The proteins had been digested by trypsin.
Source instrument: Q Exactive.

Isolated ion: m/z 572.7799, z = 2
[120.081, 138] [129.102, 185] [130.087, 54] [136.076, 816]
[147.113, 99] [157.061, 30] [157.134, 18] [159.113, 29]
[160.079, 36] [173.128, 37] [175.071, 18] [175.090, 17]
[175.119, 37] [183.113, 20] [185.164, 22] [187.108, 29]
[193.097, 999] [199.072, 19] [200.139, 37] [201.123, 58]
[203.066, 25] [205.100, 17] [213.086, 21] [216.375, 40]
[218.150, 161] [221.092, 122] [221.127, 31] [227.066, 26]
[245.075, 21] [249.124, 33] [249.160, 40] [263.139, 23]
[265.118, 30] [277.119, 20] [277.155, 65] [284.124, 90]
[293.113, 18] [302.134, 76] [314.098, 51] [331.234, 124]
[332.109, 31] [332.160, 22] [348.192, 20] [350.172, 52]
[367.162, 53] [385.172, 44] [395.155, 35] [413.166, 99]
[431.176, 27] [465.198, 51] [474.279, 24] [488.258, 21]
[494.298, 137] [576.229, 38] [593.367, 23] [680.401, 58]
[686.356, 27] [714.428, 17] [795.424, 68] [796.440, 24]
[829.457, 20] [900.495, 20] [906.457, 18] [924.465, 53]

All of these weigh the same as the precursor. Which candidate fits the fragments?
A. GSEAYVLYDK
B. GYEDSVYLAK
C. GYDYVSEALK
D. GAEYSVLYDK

Result: B, GYEDSVYLAK.

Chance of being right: 0.99
Explained peaks: {"y1-H2O": 129.102, "y1-NH3": 130.087, "imm Y": 136.076, "y1": 147.113, "internal-SV-CO": 159.113, "internal-DS-CO": 175.071, "internal-SV": 187.108, "a2": 193.097, "y2-H2O": 200.139, "y2-NH3": 201.123, "internal-DS": 203.066, "y2": 218.150, "b2": 221.092, "internal-ED-H2O": 227.066, "internal-ED": 245.075, "internal-YL-CO": 249.160, "internal-VY": 263.139, "internal-YE-CO": 265.118, "internal-YL": 277.155, "internal-DSV-H2O": 284.124, "internal-YE": 293.113, "internal-DSV": 302.134, "internal-EDS-H2O": 314.098, "y3": 331.234, "internal-EDS": 332.109, "internal-SVY-H2O": 332.160, "internal-YLA": 348.192, "internal-SVY": 350.172, "internal-EDSV": 431.176, "internal-DSVY": 465.198, "y4": 494.298, "y5": 593.367, "y6": 680.401, "y7": 795.424, "y8-H2O": 906.457, "y8": 924.465}